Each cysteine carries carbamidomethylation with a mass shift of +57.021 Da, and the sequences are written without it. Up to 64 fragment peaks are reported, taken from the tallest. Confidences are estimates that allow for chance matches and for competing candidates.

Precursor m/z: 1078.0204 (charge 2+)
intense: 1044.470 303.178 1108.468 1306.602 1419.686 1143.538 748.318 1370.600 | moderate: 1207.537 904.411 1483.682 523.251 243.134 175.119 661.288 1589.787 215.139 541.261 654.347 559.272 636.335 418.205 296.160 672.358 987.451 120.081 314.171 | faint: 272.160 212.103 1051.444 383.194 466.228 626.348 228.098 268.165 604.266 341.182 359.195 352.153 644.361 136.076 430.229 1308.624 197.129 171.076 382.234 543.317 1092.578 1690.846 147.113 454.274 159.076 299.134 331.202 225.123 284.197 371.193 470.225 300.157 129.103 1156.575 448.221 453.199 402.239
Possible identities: {"ELASTGILYVGM[Oxidation]GVSGGEDGAR": "confident, 99%"}
Theoretical neutral mass: 2154.0263 Da; Explained intensity: 81%; Backbone bonds with an ion: 15 of 21; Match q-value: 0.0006; Neutral mass: 2154.026 Da; Residues the ladder does not order: E1-L2, S4-G6, G13-V14, G17-E18, G20-A21
Assigned peaks: 175.119 -> y1, 303.178 -> y3, 418.205 -> y4, 604.266 -> y6, 661.288 -> y7, 748.318 -> y8, 904.411 -> y10, 1051.444 -> y11, 1108.468 -> y12, 1207.537 -> y13, 1370.600 -> y14, 1483.682 -> y15, 243.134 -> b2, 314.171 -> b3, 559.272 -> b6, 672.358 -> b7, 987.451 -> y11-CH4SO, 1044.470 -> y12-CH4SO, 1143.538 -> y13-CH4SO, 1306.602 -> y14-CH4SO, 1419.686 -> y15-CH4SO, 1589.787 -> y17-CH4SO, 1690.846 -> y18-CH4SO, 225.123 -> b2-H2O, 296.160 -> b3-H2O, 383.194 -> b4-H2O, 541.261 -> b6-H2O, 654.347 -> b7-H2O, 215.139 -> a2, 644.361 -> a7, 159.076 -> int AS, 272.160 -> int LAS, 284.197 -> int GIL, 359.195 -> int STGI, 136.076 -> imm. Y

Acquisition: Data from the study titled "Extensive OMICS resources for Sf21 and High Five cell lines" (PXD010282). The study covers Spodoptera frugiperda and Trichoplusia ni. The sample: strain: Sf21; material: cells; extract: tryptic peptides, high pH reversed-phase prefractionated; method: MaxQuant Andromeda peak list, HCD FTMS. The sample was digested using trypsin. Peaks come from MaxQuant's processed lists, in which most multiply charged fragments are given as 1+.